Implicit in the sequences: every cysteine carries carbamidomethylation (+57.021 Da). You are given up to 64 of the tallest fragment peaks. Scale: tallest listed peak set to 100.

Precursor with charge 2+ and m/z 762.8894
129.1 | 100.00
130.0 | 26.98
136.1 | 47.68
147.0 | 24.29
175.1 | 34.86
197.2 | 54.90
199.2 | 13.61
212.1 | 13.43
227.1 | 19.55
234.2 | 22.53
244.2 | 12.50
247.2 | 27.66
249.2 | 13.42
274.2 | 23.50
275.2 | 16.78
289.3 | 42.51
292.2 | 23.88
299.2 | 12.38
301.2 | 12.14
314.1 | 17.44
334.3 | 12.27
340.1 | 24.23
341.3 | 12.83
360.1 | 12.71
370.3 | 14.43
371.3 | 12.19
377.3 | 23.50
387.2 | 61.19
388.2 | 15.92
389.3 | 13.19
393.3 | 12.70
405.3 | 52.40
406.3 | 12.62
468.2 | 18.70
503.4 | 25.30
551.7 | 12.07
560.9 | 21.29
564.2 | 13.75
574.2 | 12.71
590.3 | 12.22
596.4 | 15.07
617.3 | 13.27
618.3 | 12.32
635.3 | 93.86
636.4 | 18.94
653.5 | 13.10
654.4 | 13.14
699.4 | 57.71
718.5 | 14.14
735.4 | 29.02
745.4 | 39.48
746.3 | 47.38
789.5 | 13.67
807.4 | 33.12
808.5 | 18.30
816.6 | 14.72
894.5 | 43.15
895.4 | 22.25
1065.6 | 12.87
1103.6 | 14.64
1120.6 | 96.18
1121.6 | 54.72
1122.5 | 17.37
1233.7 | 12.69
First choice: KYLPESPNQYASK
Assignment confidence: very strong
Mods: none
Molecular formula: C69H105N17O22
Error: +1.5 ppm
Explained intensity: 46%
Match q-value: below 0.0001
Organism: Escherichia coli
Measured neutral mass: 1523.764 Da
Order taken from the database: K1-Y2, P4-E5, P7-N8, Y10-A11
Fragment matches: 129.1: y1-H2O, 1120.6: y10, 387.2: b3-H2O, 1121.6: y10 13C, 405.3: b3, 136.1: imm Y, 894.5: y8, 807.4: y7, 147.0: y1, 292.2: b2, 274.2: b2-H2O, 377.3: a3, 234.2: y2, 895.4: y8 13C, 560.9: y10 2+, 468.2: y4, 808.5: y7 13C, 596.4: y5, 718.5: b6, 789.5: y7-H2O, 617.3: y11 2+, 1233.7: y11, 406.3: b3 13C

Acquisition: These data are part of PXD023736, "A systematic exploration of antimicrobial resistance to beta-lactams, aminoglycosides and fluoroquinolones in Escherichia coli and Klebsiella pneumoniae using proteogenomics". organism=Escherichia coli. Recorded for this sample: material: cell pellet; medium: Mueller-Hinton II broth; time: overnight culture. Proteins were subjected to digestion with trypsin. The instrument in this experiment was Orbitrap Fusion Lumos; ions were fragmented by HCD. MS2 resolution: low (0.5 m/z tolerance).